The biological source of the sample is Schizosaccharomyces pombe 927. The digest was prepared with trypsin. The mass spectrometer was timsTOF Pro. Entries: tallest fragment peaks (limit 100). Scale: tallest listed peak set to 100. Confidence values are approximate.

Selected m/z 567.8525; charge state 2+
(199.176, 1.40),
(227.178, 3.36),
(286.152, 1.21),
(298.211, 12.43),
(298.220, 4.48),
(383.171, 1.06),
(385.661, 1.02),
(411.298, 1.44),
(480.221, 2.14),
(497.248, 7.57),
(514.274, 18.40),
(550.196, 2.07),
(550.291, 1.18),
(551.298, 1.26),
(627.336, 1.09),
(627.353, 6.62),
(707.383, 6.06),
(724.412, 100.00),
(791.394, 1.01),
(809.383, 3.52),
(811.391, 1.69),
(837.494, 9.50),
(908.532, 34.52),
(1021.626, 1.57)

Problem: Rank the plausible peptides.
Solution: IIALPLPNQR
Estimated confidence: secure, 99%

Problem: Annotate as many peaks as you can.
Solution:
227.178 → b2
286.152 → y2-NH3
298.211 → b3
411.298 → b4
497.248 → y4-NH3
514.274 → y4
627.353 → y5
707.383 → y6-NH3
724.412 → y6
837.494 → y7
908.532 → y8
1021.626 → y9

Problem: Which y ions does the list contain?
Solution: y4, y5, y6, y7, y8 and y9.

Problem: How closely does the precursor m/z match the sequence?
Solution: With a calculated m/z of 567.8533, the error comes to -1.4 ppm.

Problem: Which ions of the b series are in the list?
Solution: b2, b3 and b4.

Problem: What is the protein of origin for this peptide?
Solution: Uncharacterized protein C23H3.12c (SPAC23H3.12c, O13942), residues 3 to 12.